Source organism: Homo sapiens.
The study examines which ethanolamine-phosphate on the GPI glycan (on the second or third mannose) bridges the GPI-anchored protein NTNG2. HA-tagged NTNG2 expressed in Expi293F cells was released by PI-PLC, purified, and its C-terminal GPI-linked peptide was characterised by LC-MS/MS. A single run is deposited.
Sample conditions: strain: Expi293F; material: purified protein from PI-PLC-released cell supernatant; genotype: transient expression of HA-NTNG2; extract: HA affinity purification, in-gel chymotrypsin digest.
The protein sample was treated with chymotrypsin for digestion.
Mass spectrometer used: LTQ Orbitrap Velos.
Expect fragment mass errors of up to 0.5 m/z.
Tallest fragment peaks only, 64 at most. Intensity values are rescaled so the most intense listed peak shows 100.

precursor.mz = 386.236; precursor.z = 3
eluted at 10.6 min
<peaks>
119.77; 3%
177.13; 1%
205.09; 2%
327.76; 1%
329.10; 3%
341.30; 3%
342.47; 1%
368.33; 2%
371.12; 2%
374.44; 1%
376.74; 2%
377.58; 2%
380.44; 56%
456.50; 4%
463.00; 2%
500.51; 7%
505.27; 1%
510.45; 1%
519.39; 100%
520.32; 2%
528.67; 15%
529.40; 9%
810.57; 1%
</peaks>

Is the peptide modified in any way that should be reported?
None.

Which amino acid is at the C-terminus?
Threonine (T)

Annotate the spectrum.
mz,ion
119.77,y1 +T
529.40,y10²⁺
519.39,b10²⁺
380.44,precursor-H2O³⁺

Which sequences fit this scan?
VKVKVEPSGIT (confident, 99%)

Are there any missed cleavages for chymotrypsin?
No site was missed.